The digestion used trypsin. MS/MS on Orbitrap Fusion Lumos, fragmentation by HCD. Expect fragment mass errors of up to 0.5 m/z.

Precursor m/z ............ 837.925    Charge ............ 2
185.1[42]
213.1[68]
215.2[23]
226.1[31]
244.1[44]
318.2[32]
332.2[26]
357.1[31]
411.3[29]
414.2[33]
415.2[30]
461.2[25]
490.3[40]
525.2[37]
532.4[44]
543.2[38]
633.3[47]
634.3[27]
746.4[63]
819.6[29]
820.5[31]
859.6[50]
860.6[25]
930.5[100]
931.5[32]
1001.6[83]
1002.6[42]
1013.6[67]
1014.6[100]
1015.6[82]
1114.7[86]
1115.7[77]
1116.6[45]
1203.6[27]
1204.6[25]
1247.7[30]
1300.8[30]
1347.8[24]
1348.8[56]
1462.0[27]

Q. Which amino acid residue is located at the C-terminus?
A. K = lysine.

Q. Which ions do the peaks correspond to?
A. y3 = 332.2, y4 = 461.2, y5 = 532.4, y6 = 633.3, y7 = 746.4, y8 = 859.6, y9 = 930.5, y10 = 1001.6, y11 = 1114.7, y13 = 1300.8, b2 = 244.1, b2-H2O = 226.1, b3-H2O = 357.1, b4-H2O = 414.2, b5-H2O = 543.2, y8+i = 860.6, y9+i = 931.5, y10+i = 1002.6

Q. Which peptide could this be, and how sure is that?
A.
#1 ENMGELAALLTAEQGK (prob. 0.99)

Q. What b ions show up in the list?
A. b2.

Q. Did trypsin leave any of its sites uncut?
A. Missed sites: 0.

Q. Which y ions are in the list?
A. y3, y4, y5, y6, y7, y8, y9, y10, y11 and y13.

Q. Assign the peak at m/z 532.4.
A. m/z 532.4 is y5: the last 5 residues (AEQGK), charge 1+.